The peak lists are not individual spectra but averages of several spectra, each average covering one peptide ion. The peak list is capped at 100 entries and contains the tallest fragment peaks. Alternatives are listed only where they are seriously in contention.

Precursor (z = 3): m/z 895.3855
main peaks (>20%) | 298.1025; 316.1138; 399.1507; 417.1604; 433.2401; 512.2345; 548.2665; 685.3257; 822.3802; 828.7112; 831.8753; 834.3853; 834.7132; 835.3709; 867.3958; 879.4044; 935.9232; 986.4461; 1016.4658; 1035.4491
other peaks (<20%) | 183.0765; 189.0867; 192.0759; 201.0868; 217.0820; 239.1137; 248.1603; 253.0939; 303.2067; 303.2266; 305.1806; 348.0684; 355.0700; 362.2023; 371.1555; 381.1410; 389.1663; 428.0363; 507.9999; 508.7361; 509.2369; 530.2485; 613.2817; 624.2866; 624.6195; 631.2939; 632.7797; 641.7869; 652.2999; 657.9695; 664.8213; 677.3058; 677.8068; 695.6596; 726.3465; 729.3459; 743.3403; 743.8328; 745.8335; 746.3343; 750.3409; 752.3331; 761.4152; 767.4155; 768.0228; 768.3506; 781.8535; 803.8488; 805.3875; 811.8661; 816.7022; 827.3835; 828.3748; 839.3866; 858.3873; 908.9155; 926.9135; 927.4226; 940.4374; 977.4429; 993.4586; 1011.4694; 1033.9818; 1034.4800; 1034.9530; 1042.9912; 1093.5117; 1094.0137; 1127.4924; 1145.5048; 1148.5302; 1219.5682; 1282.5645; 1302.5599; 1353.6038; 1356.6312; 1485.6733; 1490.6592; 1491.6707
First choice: MAT[Phospho]DTLTHATAHAHEHGHHDAGGTK (very likely, 90%); MATDT[Phospho]LTHATAHAHEHGHHDAGGTK (long shot, 10%)
PTMs: phosphorylation on T3 | Molecular formula: C107H163N38O40PS | Calculated mass: 2683.1347 Da | Intensity explained: 39% | Backbone bonds with an ion: 19 of 24 | Protein match: Cytochrome bo(3) ubiquinol oxidase subunit 3 (cyoC, P0ABJ3) | Taxon: Escherichia coli
Matched peaks (best match): y2 (248.1603) | y3 (305.1806) | y4 (362.2023) | y5 (433.2401) | y10++ (508.7361) | y6 (548.2665) | y12-H2O++ (632.7797) | y12++ (641.7869) | y13++ (677.3058) | y13++ iso1 (677.8068) | y7 (685.3257) | y14++ (745.8335) | y14++ iso1 (746.3343) | y8 (822.3802) | y16++ (831.8753) | y17-H2O++ (858.3873) | y17++ (867.3958) | y9 (879.4044) | y18-H2O++ (926.9135) | y18-H2O++ iso1 (927.4226) | y18++ (935.9232) | y19-H2O++ (977.4429) | y19++ (986.4461) | y10 (1016.4658) | y20-H2O++ (1033.9818) | y20-NH3++ (1034.4800) | y20++ (1042.9912) | y21++ (1093.5117) | y21++ iso1 (1094.0137) | y11-H2O (1127.4924) | y11 (1145.5048) | y12 (1282.5645) | y13 (1353.6038) | y14 (1490.6592) | y14 iso1 (1491.6707)

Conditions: organism=Escherichia coli. Fragmented using HCD.